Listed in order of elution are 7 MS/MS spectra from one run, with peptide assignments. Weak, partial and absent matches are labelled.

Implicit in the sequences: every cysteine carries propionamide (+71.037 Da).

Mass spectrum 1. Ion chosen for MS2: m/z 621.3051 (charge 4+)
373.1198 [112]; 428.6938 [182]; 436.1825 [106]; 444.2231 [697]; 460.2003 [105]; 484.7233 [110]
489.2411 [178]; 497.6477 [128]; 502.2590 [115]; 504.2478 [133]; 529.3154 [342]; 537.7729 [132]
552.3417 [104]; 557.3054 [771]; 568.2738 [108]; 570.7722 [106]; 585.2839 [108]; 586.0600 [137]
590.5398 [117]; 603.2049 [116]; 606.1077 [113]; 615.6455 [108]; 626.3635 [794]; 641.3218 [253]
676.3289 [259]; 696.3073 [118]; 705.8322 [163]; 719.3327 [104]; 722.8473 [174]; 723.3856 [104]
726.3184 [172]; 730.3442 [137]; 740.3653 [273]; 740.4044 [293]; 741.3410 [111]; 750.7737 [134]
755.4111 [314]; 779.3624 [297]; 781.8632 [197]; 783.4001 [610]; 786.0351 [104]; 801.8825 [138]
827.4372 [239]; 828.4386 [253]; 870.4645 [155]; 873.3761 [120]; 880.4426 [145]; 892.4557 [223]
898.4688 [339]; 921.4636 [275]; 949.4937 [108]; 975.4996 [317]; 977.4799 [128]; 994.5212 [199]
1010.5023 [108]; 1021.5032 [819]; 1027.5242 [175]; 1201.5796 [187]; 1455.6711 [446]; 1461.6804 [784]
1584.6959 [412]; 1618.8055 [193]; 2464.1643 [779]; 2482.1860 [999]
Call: RSEALPEHTPYCEASNPRPEK
Posterior probability: 99%
Annotation:
373.1198 [112] ?; 428.6938 [182] ?; 436.1825 [106] ?; 444.2231 [697] b4; 460.2003 [105] ?; 484.7233 [110] ?
489.2411 [178] ?; 497.6477 [128] ?; 502.2590 [115] b9-H2O^2; 504.2478 [133] ?; 529.3154 [342] y4; 537.7729 [132] ?
552.3417 [104] ?; 557.3054 [771] b5; 568.2738 [108] ?; 570.7722 [106] ?; 585.2839 [108] ?; 586.0600 [137] ?
590.5398 [117] ?; 603.2049 [116] ?; 606.1077 [113] ?; 615.6455 [108] ?; 626.3635 [794] y5; 641.3218 [253] b11^2
676.3289 [259] ?; 696.3073 [118] ?; 705.8322 [163] ?; 719.3327 [104] b12-H2O^2; 722.8473 [174] ?; 723.3856 [104] y6-NH3
726.3184 [172] ?; 730.3442 [137] ?; 740.3653 [273] ?; 740.4044 [293] y6; 741.3410 [111] ?; 750.7737 [134] ?
755.4111 [314] ?; 779.3624 [297] b20^3; 781.8632 [197] y13^2; 783.4001 [610] b7; 786.0351 [104] ?; 801.8825 [138] ?
827.4372 [239] y7; 828.4386 [253] y7 iso1; 870.4645 [155] ?; 873.3761 [120] ?; 880.4426 [145] ?; 892.4557 [223] ?
898.4688 [339] y8; 921.4636 [275] ?; 949.4937 [108] ?; 975.4996 [317] ?; 977.4799 [128] ?; 994.5212 [199] ?
1010.5023 [108] y9-NH3; 1021.5032 [819] b9; 1027.5242 [175] y9; 1201.5796 [187] y10; 1455.6711 [446] b12; 1461.6804 [784] y12
1584.6959 [412] b13; 1618.8055 [193] ?; 2464.1643 [779] ?; 2482.1860 [999] parent

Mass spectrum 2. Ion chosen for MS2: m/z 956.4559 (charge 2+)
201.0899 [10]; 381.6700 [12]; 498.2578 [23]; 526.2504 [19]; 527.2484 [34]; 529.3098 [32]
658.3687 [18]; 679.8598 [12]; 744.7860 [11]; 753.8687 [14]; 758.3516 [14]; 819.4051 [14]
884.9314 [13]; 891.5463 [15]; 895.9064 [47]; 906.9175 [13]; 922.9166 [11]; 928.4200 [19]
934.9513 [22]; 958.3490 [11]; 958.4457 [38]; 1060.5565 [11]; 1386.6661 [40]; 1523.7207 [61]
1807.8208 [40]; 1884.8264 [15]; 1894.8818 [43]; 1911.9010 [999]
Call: CTLHPNDSLAMEGPLSR
Posterior probability: 90%
Annotation:
201.0899 [10] ?; 381.6700 [12] ?; 498.2578 [23] ?; 526.2504 [19] b4; 527.2484 [34] ?; 529.3098 [32] y5
658.3687 [18] ?; 679.8598 [12] ?; 744.7860 [11] ?; 753.8687 [14] y14-NH3^2; 758.3516 [14] ?; 819.4051 [14] ?
884.9314 [13] ?; 891.5463 [15] ?; 895.9064 [47] ?; 906.9175 [13] ?; 922.9166 [11] ?; 928.4200 [19] ?
934.9513 [22] ?; 958.3490 [11] ?; 958.4457 [38] ?; 1060.5565 [11] y10; 1386.6661 [40] y13; 1523.7207 [61] y14
1807.8208 [40] ?; 1884.8264 [15] ?; 1894.8818 [43] ?; 1911.9010 [999] parent

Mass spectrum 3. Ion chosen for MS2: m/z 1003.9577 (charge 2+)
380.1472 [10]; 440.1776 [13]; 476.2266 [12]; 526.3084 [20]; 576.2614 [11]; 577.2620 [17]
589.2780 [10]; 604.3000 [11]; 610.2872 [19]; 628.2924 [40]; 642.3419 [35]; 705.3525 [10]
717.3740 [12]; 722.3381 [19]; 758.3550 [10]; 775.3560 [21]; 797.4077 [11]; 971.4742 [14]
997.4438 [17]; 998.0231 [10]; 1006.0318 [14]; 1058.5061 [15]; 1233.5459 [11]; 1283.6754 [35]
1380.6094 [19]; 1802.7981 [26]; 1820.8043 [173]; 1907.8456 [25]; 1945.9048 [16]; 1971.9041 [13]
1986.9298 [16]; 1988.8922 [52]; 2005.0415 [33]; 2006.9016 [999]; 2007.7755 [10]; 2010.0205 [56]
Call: VSPDGTAFCSGSWDHTLR
Posterior probability: 90%
Annotation:
380.1472 [10] ?; 440.1776 [13] ?; 476.2266 [12] ?; 526.3084 [20] y4; 576.2614 [11] ?; 577.2620 [17] ?
589.2780 [10] ?; 604.3000 [11] ?; 610.2872 [19] b7-H2O; 628.2924 [40] b7; 642.3419 [35] ?; 705.3525 [10] ?
717.3740 [12] ?; 722.3381 [19] ?; 758.3550 [10] ?; 775.3560 [21] b8; 797.4077 [11] ?; 971.4742 [14] y8
997.4438 [17] ?; 998.0231 [10] ?; 1006.0318 [14] ?; 1058.5061 [15] y9; 1233.5459 [11] ?; 1283.6754 [35] ?
1380.6094 [19] ?; 1802.7981 [26] y16-H2O; 1820.8043 [173] y16; 1907.8456 [25] y17; 1945.9048 [16] ?; 1971.9041 [13] ?
1986.9298 [16] ?; 1988.8922 [52] ?; 2005.0415 [33] ?; 2006.9016 [999] parent; 2007.7755 [10] ?; 2010.0205 [56] ?

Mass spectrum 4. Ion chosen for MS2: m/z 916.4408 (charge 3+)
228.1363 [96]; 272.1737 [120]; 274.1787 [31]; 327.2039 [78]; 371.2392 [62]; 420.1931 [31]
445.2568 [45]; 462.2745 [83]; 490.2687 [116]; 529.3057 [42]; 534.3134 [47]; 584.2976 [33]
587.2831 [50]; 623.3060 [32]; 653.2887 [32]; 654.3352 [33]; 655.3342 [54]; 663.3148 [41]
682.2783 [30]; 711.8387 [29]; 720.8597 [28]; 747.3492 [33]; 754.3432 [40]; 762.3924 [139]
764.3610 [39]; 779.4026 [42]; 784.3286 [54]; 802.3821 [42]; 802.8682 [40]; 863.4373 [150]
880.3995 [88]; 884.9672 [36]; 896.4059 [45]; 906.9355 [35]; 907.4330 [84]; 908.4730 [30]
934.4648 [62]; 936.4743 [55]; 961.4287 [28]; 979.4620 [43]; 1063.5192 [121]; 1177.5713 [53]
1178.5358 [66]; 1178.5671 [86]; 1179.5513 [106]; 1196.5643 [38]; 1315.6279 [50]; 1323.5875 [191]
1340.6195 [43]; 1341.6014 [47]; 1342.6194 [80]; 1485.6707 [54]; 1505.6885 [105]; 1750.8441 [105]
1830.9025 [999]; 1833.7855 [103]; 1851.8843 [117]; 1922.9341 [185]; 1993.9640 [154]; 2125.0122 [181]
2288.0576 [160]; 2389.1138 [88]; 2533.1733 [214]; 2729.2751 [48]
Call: TIGSTYMAATGLSAVPSQEHSQEPER
Posterior probability: 90%
Annotation:
228.1363 [96] ?; 272.1737 [120] ?; 274.1787 [31] ?; 327.2039 [78] ?; 371.2392 [62] ?; 420.1931 [31] ?
445.2568 [45] ?; 462.2745 [83] ?; 490.2687 [116] ?; 529.3057 [42] ?; 534.3134 [47] ?; 584.2976 [33] ?
587.2831 [50] ?; 623.3060 [32] b6; 653.2887 [32] y11-H2O^2; 654.3352 [33] ?; 655.3342 [54] ?; 663.3148 [41] ?
682.2783 [30] ?; 711.8387 [29] y12^2; 720.8597 [28] ?; 747.3492 [33] y13^2; 754.3432 [40] b7; 762.3924 [139] ?
764.3610 [39] ?; 779.4026 [42] ?; 784.3286 [54] ?; 802.3821 [42] ?; 802.8682 [40] ?; 863.4373 [150] ?
880.3995 [88] ?; 884.9672 [36] ?; 896.4059 [45] b9; 906.9355 [35] ?; 907.4330 [84] ?; 908.4730 [30] ?
934.4648 [62] ?; 936.4743 [55] ?; 961.4287 [28] ?; 979.4620 [43] b10-H2O; 1063.5192 [121] ?; 1177.5713 [53] ?
1178.5358 [66] ?; 1178.5671 [86] ?; 1179.5513 [106] ?; 1196.5643 [38] ?; 1315.6279 [50] ?; 1323.5875 [191] y11
1340.6195 [43] ?; 1341.6014 [47] ?; 1342.6194 [80] ?; 1485.6707 [54] ?; 1505.6885 [105] ?; 1750.8441 [105] y16
1830.9025 [999] ?; 1833.7855 [103] ?; 1851.8843 [117] y17; 1922.9341 [185] y18; 1993.9640 [154] y19; 2125.0122 [181] y20
2288.0576 [160] y21; 2389.1138 [88] y22; 2533.1733 [214] y24; 2729.2751 [48] ?

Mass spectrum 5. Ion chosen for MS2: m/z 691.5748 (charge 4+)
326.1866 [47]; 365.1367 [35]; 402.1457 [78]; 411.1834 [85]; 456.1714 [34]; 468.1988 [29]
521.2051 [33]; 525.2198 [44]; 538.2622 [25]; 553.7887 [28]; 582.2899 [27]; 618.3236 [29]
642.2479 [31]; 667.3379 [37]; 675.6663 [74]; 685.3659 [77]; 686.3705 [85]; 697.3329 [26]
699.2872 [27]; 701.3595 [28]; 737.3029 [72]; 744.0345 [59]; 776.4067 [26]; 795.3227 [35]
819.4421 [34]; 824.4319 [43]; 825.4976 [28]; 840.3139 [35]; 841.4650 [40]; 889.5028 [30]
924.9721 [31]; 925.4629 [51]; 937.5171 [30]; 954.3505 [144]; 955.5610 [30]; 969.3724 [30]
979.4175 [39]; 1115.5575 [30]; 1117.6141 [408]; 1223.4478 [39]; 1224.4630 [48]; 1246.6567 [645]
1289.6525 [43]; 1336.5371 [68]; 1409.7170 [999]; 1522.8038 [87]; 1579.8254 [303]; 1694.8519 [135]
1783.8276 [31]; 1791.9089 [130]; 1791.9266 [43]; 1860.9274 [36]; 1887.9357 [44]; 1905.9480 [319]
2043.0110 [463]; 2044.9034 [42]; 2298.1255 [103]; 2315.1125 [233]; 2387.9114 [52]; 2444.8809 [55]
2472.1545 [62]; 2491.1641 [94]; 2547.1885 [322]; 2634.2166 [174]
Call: ESGCSWHGGPDGLYEYLRPSGTPAR
Posterior probability: 99%
Annotation:
326.1866 [47] y3-NH3; 365.1367 [35] ?; 402.1457 [78] ?; 411.1834 [85] ?; 456.1714 [34] ?; 468.1988 [29] internal SWHG
521.2051 [33] ?; 525.2198 [44] ?; 538.2622 [25] ?; 553.7887 [28] ?; 582.2899 [27] ?; 618.3236 [29] ?
642.2479 [31] ?; 667.3379 [37] ?; 675.6663 [74] ?; 685.3659 [77] y7; 686.3705 [85] ?; 697.3329 [26] ?
699.2872 [27] ?; 701.3595 [28] ?; 737.3029 [72] ?; 744.0345 [59] ?; 776.4067 [26] ?; 795.3227 [35] ?
819.4421 [34] ?; 824.4319 [43] y8-NH3; 825.4976 [28] ?; 840.3139 [35] b7-H2O; 841.4650 [40] y8; 889.5028 [30] ?
924.9721 [31] y17^2; 925.4629 [51] ?; 937.5171 [30] y9-NH3; 954.3505 [144] b9-H2O; 955.5610 [30] ?; 969.3724 [30] ?
979.4175 [39] ?; 1115.5575 [30] ?; 1117.6141 [408] y10; 1223.4478 [39] b12-H2O; 1224.4630 [48] ?; 1246.6567 [645] y11
1289.6525 [43] ?; 1336.5371 [68] b13-H2O; 1409.7170 [999] y12; 1522.8038 [87] y13; 1579.8254 [303] y14; 1694.8519 [135] y15
1783.8276 [31] ?; 1791.9089 [130] y16; 1791.9266 [43] ?; 1860.9274 [36] ?; 1887.9357 [44] y18-H2O; 1905.9480 [319] y18
2043.0110 [463] y19; 2044.9034 [42] ?; 2298.1255 [103] y21-H2O; 2315.1125 [233] ?; 2387.9114 [52] ?; 2444.8809 [55] ?
2472.1545 [62] y22-H2O; 2491.1641 [94] ?; 2547.1885 [322] y23; 2634.2166 [174] y24

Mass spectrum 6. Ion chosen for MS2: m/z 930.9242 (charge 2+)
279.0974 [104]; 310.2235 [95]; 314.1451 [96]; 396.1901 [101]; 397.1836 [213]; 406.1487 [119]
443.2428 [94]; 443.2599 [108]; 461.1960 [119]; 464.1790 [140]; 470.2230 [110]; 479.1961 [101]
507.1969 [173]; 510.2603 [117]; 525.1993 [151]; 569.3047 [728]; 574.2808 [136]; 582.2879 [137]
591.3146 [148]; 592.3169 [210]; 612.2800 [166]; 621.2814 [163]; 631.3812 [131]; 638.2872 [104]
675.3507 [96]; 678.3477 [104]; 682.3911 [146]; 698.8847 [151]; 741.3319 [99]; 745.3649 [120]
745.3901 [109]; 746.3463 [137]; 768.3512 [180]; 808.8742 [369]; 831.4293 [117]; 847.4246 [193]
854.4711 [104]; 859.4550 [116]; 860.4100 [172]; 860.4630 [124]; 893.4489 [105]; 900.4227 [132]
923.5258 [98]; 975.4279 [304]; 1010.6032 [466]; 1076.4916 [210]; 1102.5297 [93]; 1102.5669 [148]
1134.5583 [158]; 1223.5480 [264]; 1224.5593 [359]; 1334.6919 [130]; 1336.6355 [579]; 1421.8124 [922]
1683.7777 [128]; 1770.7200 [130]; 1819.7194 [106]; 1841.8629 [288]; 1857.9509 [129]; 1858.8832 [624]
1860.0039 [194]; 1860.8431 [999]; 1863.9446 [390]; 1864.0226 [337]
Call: EM(ox)TFIFTDGEDEALAR
Posterior probability: 90%
Annotation:
279.0974 [104] ?; 310.2235 [95] ?; 314.1451 [96] ?; 396.1901 [101] ?; 397.1836 [213] ?; 406.1487 [119] ?
443.2428 [94] ?; 443.2599 [108] ?; 461.1960 [119] ?; 464.1790 [140] ?; 470.2230 [110] ?; 479.1961 [101] ?
507.1969 [173] b4-H2O; 510.2603 [117] ?; 525.1993 [151] b4; 569.3047 [728] ?; 574.2808 [136] ?; 582.2879 [137] ?
591.3146 [148] ?; 592.3169 [210] ?; 612.2800 [166] y11^2; 621.2814 [163] ?; 631.3812 [131] ?; 638.2872 [104] b5
675.3507 [96] ?; 678.3477 [104] ?; 682.3911 [146] ?; 698.8847 [151] ?; 741.3319 [99] ?; 745.3649 [120] ?
745.3901 [109] ?; 746.3463 [137] ?; 768.3512 [180] ?; 808.8742 [369] ?; 831.4293 [117] ?; 847.4246 [193] ?
854.4711 [104] ?; 859.4550 [116] ?; 860.4100 [172] y8; 860.4630 [124] ?; 893.4489 [105] ?; 900.4227 [132] ?
923.5258 [98] ?; 975.4279 [304] y9; 1010.6032 [466] ?; 1076.4916 [210] y10; 1102.5297 [93] ?; 1102.5669 [148] ?
1134.5583 [158] ?; 1223.5480 [264] y11; 1224.5593 [359] y11 iso1; 1334.6919 [130] ?; 1336.6355 [579] y12; 1421.8124 [922] ?
1683.7777 [128] ?; 1770.7200 [130] ?; 1819.7194 [106] ?; 1841.8629 [288] ?; 1857.9509 [129] ?; 1858.8832 [624] ?
1860.0039 [194] ?; 1860.8431 [999] ?; 1863.9446 [390] ?; 1864.0226 [337] ?

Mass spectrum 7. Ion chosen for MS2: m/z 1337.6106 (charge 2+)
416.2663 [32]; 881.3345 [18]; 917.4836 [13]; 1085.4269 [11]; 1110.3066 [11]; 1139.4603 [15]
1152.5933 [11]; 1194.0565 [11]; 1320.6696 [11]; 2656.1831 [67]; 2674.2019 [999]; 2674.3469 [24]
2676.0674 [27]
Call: WTCTSSGSSPQYNICEQMIQIR
Posterior probability: 60%
Competing matches: something unlisted (40%)
Annotation:
416.2663 [32] y3; 881.3345 [18] b8; 917.4836 [13] y7; 1085.4269 [11] ?; 1110.3066 [11] ?; 1139.4603 [15] ?
1152.5933 [11] ?; 1194.0565 [11] y20^2; 1320.6696 [11] ?; 2656.1831 [67] ?; 2674.2019 [999] parent; 2674.3469 [24] ?
2676.0674 [27] ?

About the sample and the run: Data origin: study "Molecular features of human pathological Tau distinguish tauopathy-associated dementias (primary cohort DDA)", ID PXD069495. Species sampled: Homo sapiens. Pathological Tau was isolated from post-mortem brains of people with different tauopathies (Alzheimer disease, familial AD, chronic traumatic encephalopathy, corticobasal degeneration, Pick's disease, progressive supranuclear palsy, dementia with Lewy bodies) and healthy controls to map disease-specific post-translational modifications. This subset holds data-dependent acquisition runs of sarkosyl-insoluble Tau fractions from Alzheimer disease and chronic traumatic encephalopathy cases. The proteins underwent trypsin digestion. The measurements were made on timsTOF Pro.